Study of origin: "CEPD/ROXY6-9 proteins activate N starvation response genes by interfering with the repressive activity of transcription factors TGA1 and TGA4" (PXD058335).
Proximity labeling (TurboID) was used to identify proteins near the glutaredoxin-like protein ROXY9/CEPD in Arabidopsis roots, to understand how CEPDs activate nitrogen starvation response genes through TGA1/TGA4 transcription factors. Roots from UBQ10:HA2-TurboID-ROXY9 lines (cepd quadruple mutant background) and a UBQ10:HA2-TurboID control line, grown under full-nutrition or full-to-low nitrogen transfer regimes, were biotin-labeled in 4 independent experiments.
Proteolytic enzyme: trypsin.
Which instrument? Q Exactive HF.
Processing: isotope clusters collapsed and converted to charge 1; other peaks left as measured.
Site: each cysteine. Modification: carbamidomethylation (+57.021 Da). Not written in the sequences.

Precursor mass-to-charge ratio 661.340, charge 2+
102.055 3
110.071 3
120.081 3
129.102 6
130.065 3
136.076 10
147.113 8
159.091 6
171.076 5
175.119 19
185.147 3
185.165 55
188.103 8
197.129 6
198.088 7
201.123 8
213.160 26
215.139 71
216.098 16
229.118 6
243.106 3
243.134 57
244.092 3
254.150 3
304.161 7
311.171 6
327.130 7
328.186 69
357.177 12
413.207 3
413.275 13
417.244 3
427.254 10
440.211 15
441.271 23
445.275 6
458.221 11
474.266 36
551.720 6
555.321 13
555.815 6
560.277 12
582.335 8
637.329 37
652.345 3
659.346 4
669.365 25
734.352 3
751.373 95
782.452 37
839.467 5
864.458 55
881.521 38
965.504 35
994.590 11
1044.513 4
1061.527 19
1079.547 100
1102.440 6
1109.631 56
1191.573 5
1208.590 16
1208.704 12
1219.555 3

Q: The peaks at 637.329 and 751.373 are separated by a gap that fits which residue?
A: That is a gap of 114.044, so it matches asparagine (N) (residue mass 114.043).

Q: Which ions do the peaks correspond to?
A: 102.06 imm(E), 136.08 imm(Y), 175.12 y1, 188.10 int(NT-CO), 198.09 int(NT-H2O), 215.14 a2, 216.10 int(NT), 243.13 b2, 244.09 int(EN), 304.16 y2, 357.18 b3, 417.24 y3, 440.21 b4-H2O, 458.22 b4, 474.27 y4, 637.33 y5, 734.35 y6-NH3, 751.37 y6, 864.46 y7, 965.50 y8, 1061.53 y9-H2O, 1079.55 y9, 1191.57 y10-NH3, 1208.59 y10

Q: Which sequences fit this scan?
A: LENTLNYGLER, 0.99

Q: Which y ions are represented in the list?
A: y1, y2, y3, y4, y5, y6, y7, y8, y9 and y10.

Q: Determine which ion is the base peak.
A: The identity of the m/z 1079.547 peak is y9: the last 9 residues (NTLNYGLER), charge 1+.

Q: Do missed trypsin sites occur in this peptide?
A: No, none.